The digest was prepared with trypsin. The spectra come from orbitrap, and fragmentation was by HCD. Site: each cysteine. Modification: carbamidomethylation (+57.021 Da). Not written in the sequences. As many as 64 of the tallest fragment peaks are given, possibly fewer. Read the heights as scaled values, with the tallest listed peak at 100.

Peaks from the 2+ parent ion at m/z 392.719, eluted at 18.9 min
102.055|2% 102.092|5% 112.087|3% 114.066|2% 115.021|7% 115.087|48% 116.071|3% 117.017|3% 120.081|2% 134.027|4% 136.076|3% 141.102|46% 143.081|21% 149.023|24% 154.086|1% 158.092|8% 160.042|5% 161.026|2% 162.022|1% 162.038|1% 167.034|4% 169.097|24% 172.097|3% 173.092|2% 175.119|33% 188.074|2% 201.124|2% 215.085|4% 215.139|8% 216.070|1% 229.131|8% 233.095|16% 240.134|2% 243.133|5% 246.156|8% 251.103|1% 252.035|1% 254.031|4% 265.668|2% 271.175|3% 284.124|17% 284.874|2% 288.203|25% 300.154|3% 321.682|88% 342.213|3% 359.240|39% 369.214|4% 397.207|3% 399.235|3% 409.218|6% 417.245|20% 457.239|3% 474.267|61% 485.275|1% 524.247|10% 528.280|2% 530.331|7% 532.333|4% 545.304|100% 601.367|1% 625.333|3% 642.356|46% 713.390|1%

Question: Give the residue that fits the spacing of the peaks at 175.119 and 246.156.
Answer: Subtraction gives 71.037, which matches the residue mass of alanine (A) (71.037).

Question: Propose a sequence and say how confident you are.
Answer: AAPADIAR (almost certain, 99%)

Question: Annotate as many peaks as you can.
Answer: immonium R-NH3 112.087, a2 115.087, AP-CO internal 141.102, b2 143.081, y1-NH3 158.092, AP internal 169.097, y1 175.119, y2-NH3 229.131, b3 240.134, y2 246.156, PAD internal 284.124, ADI internal 300.154, y6^2 321.682, y3-NH3 342.213, y3 359.240, PADI internal 397.207, y4-NH3 457.239, y4 474.267, y5-NH3 528.280, y5 545.304, y6-NH3 625.333, y6 642.356, y7 713.390